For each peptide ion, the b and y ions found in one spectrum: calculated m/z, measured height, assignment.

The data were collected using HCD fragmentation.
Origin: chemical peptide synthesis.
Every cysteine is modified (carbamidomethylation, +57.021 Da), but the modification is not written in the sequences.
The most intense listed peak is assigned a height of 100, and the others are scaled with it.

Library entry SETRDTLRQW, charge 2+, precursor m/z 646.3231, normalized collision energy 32
217.0819 14 b2
480.2489 15 b8(2+)
489.2568 17 y3
538.2858 100 y8(2+)
544.2782 10 b9(2+)
589.2576 26 b5
703.3886 23 y5
803.3893 12 b7
818.4155 21 y6

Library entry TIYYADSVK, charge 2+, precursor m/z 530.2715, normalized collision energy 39
147.1128 96 y1
215.1390 70 b2
246.1812 22 y2
333.2133 42 y3
448.2402 43 y4
519.2773 77 y5
682.3406 60 y6
727.3297 8 b6
845.4039 100 y7

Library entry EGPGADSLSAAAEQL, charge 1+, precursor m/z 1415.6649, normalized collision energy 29
260.1605 19 y2
341.1456 100 b4
389.2031 8 y3
412.1827 23 b5
460.2402 8 y4
527.2096 28 b6
531.2773 11 y5
602.3144 10 y6
614.2416 20 b7
689.3464 26 y7
727.3257 69 b8
802.4305 7 y8
814.3577 37 b9
885.3948 56 b10
889.4625 8 y9
956.4319 97 b11
1027.4691 75 b12
1156.5117 55 b13
1229.6008 59 y13
1284.5702 34 b14
1286.6223 7 y14